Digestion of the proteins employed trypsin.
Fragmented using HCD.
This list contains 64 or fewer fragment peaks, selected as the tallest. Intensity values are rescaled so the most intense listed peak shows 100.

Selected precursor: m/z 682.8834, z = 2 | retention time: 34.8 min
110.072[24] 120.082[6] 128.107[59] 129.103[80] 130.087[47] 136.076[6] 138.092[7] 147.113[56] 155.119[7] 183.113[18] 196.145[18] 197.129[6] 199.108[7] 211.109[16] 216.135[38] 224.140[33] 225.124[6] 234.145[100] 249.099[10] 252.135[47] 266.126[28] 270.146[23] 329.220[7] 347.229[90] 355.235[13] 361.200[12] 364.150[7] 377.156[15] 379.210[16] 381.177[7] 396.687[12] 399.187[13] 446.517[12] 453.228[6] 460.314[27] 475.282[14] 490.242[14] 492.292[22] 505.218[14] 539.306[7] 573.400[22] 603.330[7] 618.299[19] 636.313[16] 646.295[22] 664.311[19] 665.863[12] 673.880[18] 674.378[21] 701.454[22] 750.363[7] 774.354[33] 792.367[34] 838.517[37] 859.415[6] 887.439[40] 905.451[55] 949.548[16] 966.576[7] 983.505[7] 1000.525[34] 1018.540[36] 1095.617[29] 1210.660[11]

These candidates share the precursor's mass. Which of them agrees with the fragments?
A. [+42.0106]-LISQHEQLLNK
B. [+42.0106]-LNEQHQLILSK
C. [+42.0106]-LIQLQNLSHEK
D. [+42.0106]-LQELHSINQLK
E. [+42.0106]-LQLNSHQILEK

B, sequence [+42.0106]-LNEQHQLILSK.

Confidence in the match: very strong, 99%
Peak annotations:
- 234.145: y2
- 347.229: y3
- 129.103: y1-H2O
- 128.107: a1
- 147.113: y1
- 905.451: b7
- 252.135: b2-H2O
- 130.087: y1-NH3
- 887.439: b7-H2O
- 216.135: y2-H2O
- 838.517: y7
- 1018.540: b8
- 1000.525: b8-H2O
- 792.367: b6
- 774.354: b6-H2O
- 1095.617: y9
- 266.126: int(QH)
- 460.314: y4
- 110.072: immonium H
- 270.146: b2
- 701.454: y6
- 573.400: y5
- 492.292: int(HQLI)
- 646.295: b5-H2O
- 674.378: precursor-H2O^2+ isotope
- 664.311: b5
- 673.880: precursor-H2O^2+
- 636.313: a5
- 949.548: y8-NH3
- 379.210: int(HQL)
- 475.282: y8-NH3^2+
- 355.235: int(QLI)
- 399.187: b3
- 396.687: b6^2+
- 381.177: b3-H2O
- 329.220: y3-H2O
- 539.306: y9-H2O^2+
- 966.576: y8
- 453.228: b7^2+